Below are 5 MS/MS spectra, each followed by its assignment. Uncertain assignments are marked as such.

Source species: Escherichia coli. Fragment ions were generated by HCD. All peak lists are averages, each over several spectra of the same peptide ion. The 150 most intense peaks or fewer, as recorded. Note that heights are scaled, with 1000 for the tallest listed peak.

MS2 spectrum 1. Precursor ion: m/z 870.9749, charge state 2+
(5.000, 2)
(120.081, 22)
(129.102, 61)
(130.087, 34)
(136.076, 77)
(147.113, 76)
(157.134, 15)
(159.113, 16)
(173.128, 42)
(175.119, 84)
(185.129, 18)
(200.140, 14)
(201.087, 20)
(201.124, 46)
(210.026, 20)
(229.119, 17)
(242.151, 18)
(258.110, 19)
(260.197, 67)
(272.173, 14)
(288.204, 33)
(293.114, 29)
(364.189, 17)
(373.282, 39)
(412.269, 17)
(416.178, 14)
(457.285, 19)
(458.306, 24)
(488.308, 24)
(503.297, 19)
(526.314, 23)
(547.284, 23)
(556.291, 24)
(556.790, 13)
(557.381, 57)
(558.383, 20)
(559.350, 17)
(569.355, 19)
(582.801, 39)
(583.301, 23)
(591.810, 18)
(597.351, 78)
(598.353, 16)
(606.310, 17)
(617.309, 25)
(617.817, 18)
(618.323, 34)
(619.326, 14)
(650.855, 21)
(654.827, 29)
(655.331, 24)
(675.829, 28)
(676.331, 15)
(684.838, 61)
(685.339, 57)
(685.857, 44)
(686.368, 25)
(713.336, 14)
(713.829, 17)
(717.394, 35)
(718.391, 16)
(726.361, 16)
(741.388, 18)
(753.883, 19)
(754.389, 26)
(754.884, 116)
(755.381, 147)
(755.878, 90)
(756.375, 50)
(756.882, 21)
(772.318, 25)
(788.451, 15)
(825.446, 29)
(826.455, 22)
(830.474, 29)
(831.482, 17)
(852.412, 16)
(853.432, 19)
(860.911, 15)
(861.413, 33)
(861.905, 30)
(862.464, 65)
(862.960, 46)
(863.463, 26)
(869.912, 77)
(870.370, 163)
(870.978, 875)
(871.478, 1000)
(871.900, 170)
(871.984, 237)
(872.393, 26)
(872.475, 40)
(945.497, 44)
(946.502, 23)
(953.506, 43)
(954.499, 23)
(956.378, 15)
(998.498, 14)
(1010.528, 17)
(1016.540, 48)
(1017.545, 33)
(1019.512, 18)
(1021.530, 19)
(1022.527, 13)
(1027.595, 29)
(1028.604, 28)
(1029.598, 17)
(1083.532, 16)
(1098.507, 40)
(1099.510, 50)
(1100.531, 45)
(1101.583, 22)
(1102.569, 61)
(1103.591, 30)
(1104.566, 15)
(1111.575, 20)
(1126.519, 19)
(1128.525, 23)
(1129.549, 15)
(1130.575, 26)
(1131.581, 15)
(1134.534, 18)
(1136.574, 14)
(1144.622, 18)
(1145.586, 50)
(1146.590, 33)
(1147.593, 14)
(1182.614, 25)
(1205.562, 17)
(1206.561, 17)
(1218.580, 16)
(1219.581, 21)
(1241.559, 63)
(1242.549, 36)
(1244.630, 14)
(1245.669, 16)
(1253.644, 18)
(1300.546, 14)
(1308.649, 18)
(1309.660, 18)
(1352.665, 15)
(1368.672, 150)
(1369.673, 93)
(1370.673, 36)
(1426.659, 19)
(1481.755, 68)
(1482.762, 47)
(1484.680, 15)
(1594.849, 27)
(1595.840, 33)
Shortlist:
1) RAAINAPMQGTAADIIK: very high
From protein: DNA polymerase I (polA, P00582)
Residues whose order the peaks leave open: R1-I4, P7-M8
Fragment annotation:
147.11: y1
260.20: y2
373.28: y3
488.31: y4
559.35: y5
788.45: y8
1144.62: y11
412.27: b4
526.31: b5
597.35: b6
825.45: b8
953.51: b9
1010.53: b10
1111.58: b11
556.29: b11++
1182.61: b12
591.81: b12++
1253.64: b13
1368.67: b14
684.84: b14++
1481.76: b15
741.39: b15++
1594.85: b16
129.10: y1-H2O
130.09: y1-NH3
547.28: b11-H2O++
582.80: b12-H2O++
618.32: b13-H2O++
569.36: a6
862.46: p-NH3++
870.98: p++
258.11: internal AAD
556.79: b11++ 13C
583.30: b12-H2O++ 13C
598.35: b6 13C
685.34: b14++ 13C
826.46: b8 13C
862.96: p-NH3++ 13C
863.46: p-NH3++ 13C2
871.48: p++ 13C
871.98: p++ 13C2
872.48: p++ 13C3
954.50: b9 13C
1369.67: b14 13C
1370.67: b14 13C2
1482.76: b15 13C
1595.84: b16 13C

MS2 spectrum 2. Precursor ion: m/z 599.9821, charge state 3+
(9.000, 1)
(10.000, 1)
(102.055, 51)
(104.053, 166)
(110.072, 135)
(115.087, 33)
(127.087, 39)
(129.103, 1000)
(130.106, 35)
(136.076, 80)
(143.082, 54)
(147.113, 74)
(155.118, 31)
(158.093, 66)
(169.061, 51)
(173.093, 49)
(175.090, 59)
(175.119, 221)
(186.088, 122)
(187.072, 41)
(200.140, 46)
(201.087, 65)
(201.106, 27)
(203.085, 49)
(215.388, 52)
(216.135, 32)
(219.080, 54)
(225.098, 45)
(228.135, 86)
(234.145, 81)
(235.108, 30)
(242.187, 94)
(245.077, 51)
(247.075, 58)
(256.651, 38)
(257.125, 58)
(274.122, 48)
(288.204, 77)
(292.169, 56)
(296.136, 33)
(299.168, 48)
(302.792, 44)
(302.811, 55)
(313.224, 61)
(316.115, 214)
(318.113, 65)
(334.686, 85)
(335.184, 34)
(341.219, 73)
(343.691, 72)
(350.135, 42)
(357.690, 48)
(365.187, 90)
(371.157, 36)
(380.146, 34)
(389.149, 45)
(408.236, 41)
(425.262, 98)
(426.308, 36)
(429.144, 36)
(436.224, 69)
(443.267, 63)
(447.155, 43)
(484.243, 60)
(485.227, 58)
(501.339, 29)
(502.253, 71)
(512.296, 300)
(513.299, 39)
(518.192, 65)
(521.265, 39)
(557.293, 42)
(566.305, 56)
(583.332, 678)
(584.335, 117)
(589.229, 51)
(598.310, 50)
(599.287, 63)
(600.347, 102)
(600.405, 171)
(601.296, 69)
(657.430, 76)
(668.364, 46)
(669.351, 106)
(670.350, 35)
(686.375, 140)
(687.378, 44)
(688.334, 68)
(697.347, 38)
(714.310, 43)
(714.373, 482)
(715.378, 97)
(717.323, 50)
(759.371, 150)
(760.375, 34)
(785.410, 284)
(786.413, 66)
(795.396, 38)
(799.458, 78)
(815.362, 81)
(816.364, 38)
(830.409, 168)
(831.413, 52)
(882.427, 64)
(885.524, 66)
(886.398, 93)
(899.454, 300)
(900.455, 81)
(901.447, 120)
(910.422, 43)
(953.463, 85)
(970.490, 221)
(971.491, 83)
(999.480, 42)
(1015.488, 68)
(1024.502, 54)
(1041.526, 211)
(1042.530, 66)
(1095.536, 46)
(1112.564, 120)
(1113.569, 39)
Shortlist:
1) QVHHIAIIATDYAMSK: very high
Residues whose order the peaks leave open: I5-A6, D11-Y12, A13-M14
Fragment annotation:
147.11: y1
234.15: y2
436.22: y4
714.31: y6
815.36: y7
886.40: y8
999.48: y9
1112.56: y10
557.29: y15+++
228.14: b2
502.25: b4
686.38: b6
343.69: b6++
799.46: b7
129.10: y1-H2O
216.14: y2-H2O
1095.54: y10-NH3
484.24: b4-H2O
485.23: b4-NH3
598.31: b5-NH3
299.17: b5-H2O++
668.36: b6-H2O
669.35: b6-NH3
334.69: b6-H2O++
200.14: a2
350.14: internal DYA
380.15: internal TDY
104.05: Imm-M
110.07: Imm-H
136.08: Imm-Y
130.11: y1-H2O 13C
335.18: b6-H2O++ 13C
670.35: b6-NH3 13C
687.38: b6 13C
816.36: y7 13C
1113.57: y10 13C

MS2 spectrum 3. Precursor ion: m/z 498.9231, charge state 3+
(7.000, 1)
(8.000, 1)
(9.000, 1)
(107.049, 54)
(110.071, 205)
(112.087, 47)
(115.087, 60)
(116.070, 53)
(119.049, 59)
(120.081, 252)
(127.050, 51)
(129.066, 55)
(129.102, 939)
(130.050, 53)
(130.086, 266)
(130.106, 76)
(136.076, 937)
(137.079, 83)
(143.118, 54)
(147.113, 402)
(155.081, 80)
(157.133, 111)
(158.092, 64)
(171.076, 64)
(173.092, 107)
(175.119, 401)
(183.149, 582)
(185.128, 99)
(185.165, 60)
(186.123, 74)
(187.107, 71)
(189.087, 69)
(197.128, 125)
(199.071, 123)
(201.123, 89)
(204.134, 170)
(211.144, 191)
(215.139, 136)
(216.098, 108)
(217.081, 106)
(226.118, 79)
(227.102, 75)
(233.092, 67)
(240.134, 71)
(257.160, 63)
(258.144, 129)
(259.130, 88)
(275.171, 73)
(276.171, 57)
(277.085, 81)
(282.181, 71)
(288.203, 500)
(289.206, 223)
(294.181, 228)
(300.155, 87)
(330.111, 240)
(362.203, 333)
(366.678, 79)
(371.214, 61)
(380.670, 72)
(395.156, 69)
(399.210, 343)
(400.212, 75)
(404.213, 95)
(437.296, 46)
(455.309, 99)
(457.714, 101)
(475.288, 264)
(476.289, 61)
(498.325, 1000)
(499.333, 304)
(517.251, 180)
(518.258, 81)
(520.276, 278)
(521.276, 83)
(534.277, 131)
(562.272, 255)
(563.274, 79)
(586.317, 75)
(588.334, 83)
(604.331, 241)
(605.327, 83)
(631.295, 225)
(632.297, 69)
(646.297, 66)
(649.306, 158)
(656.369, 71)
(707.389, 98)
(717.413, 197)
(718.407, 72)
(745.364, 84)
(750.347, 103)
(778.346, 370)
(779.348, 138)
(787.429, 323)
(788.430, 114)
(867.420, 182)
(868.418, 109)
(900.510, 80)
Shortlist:
1) RANGYSELEISQK: very high
From protein: Carboxy-S-adenosyl-L-methionine synthase (cmoA, P76290)
Residues whose order the peaks leave open: R1-G4
Fragment annotation:
147.11: y1
275.17: y2
362.20: y3
475.29: y4
604.33: y5
717.41: y6
399.21: b4
562.27: b5
649.31: b6
778.35: b7
129.10: y1-H2O
130.09: y1-NH3
257.16: y2-H2O
258.14: y2-NH3
173.09: y3-NH3++
586.32: y5-H2O
631.30: b6-H2O
380.67: b7-H2O++
371.21: a4
534.28: a5
750.35: a7
112.09: Imm-R-NH3
136.08: Imm-Y
130.11: y1-H2O 13C
137.08: Imm-Y 13C
400.21: b4 13C
476.29: y4 13C
563.27: b5 13C
605.33: y5 13C
632.30: b6-H2O 13C
718.41: y6 13C
779.35: b7 13C

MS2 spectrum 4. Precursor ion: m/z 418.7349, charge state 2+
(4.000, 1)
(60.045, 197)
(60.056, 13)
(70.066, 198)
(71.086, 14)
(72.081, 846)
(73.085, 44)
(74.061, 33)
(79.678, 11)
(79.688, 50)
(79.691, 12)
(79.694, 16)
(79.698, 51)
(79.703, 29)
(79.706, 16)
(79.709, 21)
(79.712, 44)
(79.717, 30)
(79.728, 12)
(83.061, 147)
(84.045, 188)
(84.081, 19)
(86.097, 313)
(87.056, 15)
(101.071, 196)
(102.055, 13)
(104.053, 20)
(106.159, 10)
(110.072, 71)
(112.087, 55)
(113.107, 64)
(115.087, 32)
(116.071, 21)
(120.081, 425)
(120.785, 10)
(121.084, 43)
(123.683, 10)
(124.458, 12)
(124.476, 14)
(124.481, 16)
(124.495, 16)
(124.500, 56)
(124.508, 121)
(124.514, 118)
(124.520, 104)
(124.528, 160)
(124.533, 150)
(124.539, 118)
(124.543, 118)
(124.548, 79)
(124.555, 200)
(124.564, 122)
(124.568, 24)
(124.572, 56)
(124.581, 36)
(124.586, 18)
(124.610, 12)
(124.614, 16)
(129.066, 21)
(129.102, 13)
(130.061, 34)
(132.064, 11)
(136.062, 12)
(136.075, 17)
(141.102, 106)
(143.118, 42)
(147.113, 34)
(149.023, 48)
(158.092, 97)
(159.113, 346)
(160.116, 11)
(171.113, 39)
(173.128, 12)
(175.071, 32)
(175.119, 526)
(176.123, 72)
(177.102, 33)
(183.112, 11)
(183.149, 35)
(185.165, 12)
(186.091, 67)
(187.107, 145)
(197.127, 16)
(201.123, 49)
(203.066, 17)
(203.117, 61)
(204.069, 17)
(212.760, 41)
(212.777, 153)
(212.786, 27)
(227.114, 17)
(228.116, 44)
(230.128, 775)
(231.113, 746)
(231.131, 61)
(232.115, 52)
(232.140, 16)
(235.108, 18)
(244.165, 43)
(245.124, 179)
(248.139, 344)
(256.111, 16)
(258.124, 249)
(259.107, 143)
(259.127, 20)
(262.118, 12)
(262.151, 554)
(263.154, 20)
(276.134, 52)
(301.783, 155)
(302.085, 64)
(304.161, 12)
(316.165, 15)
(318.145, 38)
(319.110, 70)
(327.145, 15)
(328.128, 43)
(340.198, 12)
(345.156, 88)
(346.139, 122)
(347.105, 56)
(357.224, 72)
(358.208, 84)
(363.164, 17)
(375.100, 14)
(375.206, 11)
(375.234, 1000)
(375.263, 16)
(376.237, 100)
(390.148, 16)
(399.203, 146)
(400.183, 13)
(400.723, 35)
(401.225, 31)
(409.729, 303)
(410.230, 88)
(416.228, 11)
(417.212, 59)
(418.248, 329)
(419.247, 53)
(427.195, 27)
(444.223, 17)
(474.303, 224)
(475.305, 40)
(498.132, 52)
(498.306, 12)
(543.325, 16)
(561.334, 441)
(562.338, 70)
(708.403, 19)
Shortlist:
1) QFSVLSR: very high
From protein: Enterobactin synthase component F (entF, P11454)
Residues whose order the peaks leave open: none
Fragment annotation:
175.12: y1
262.15: y2
375.23: y3
474.30: y4
561.33: y5
708.40: y6
276.13: b2
363.16: b3
158.09: y1-NH3
245.12: y2-NH3
357.22: y3-H2O
358.21: y3-NH3
543.33: y5-H2O
258.12: b2-H2O
259.11: b2-NH3
345.16: b3-H2O
346.14: b3-NH3
444.22: b4-H2O
101.07: a1
248.14: a2
409.73: p-H2O++
159.11: internal SV-CO
173.13: internal LS-CO
183.11: internal LS-H2O
187.11: internal SV
201.12: internal LS
235.11: internal FS
60.05: Imm-S
72.08: Imm-V
84.05: Imm-Q-NH3
86.10: Imm-L/I
112.09: Imm-R-NH3
120.08: Imm-F
73.09: Imm-V 13C
121.08: Imm-F 13C
160.12: internal SV-CO 13C
176.12: y1 13C
259.13: b2-H2O 13C
263.15: y2 13C
376.24: y3 13C
410.23: p-H2O++ 13C
475.31: y4 13C
562.34: y5 13C

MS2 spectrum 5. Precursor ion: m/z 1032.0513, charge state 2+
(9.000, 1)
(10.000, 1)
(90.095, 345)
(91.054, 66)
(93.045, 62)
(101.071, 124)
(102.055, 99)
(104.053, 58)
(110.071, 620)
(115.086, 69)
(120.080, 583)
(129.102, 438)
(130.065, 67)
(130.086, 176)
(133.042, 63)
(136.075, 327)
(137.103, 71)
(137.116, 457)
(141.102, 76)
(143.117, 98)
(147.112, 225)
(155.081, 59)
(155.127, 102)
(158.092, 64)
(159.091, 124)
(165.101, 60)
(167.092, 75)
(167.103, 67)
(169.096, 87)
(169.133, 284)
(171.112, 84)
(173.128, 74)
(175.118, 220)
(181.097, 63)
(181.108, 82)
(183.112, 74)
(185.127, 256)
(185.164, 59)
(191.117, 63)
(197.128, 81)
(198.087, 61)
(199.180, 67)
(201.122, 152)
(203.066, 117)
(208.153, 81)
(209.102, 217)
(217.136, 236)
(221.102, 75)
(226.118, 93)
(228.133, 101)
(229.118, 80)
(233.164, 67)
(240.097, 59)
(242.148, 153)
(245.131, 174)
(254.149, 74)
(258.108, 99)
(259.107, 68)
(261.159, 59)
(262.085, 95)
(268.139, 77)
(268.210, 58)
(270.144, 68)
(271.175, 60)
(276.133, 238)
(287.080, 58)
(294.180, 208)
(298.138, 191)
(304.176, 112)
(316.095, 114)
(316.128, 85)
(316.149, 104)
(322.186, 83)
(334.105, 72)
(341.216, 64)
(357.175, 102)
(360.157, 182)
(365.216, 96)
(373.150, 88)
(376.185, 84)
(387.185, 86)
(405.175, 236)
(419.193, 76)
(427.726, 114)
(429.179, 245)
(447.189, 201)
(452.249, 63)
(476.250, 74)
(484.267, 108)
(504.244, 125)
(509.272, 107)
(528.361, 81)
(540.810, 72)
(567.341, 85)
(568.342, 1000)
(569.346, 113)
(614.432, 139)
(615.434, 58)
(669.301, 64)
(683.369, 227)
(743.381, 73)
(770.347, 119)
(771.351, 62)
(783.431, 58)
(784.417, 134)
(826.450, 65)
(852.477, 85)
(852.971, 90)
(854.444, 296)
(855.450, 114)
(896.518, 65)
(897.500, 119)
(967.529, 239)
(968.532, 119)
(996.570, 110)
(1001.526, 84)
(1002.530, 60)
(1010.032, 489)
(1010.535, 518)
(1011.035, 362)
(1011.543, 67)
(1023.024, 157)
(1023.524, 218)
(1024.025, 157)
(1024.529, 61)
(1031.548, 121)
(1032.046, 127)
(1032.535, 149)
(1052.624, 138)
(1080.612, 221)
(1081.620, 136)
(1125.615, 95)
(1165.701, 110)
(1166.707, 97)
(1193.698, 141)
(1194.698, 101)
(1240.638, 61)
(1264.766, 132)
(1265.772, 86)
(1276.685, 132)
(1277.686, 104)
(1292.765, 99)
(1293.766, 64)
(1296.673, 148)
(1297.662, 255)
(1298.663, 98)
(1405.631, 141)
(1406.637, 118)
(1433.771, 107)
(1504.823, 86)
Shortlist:
1) QRVLNN(+0.98)EIILVTC(+57.02)GSAFK: low
2) QRVLN(+0.98)NEIILVTC(+57.02)GSAFK: very low
From protein: Elongation factor G (fusA, P0A6M8)
Fragment annotation for the leading candidate:
147.11: y1
294.18: y2
365.22: y3
452.25: y4
509.27: y5
669.30: y6
770.35: y7
129.10: y1-H2O
130.09: y1-NH3
268.14: b2-NH3
101.07: a1
1023.52: p-NH3++
1032.05: p++
102.06: Imm-E
120.08: Imm-F
133.04: Imm-C(cam)
771.35: y7 13C
1024.03: p-NH3++ 13C
1024.53: p-NH3++ 13C2
1032.54: p++ 13C